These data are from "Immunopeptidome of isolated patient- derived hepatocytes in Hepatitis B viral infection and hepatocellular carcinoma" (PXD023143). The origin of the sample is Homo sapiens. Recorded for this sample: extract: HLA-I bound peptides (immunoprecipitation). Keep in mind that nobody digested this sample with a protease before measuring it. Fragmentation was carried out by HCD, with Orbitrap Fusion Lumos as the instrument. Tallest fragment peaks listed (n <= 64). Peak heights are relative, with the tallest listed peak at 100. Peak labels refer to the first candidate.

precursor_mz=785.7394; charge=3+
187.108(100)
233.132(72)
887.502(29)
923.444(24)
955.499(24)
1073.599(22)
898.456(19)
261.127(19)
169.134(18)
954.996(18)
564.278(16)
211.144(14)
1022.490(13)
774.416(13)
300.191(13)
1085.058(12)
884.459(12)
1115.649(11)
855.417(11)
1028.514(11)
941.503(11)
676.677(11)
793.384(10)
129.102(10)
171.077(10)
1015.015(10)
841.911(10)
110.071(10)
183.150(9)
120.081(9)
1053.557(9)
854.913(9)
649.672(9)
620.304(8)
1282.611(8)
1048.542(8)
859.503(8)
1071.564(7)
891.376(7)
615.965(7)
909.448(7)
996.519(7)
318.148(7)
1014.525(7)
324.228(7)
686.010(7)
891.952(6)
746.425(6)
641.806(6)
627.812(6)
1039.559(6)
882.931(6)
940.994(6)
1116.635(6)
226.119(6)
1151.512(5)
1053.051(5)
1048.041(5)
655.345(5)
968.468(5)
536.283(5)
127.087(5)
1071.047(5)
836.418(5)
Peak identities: 110.07 (H immonium); 183.15 (internal LP-CO); 187.11 (y2); 211.14 (internal LP); 233.13 (a2); 261.13 (b2); 300.19 (y3); 318.15 (b3); 324.23 (internal PII); 564.28 (internal PTLDH); 641.81 (b11++); 854.91 (b15++); 855.42 (b15++ 13C); 923.44 (b16++); 968.47 (b9-CH4SO); 1028.51 (b18++); 1048.04 (y19++); 1048.54 (y19++ 13C); 1073.60 (y10); 1085.06 (b19++); 1151.51 (b10-H2O); 1282.61 (b11)
Peptide: M[+15.9949]IGENVDEKHLPTLDHPIIPA
Match confidence: 90%
Modifications: oxidation on M1
Precursor mass error: +1.0 ppm
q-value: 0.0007
From protein: Carbamoyl-phosphate synthase [ammonia], mitochondrial (CPS1, P31327)
Organism: Homo sapiens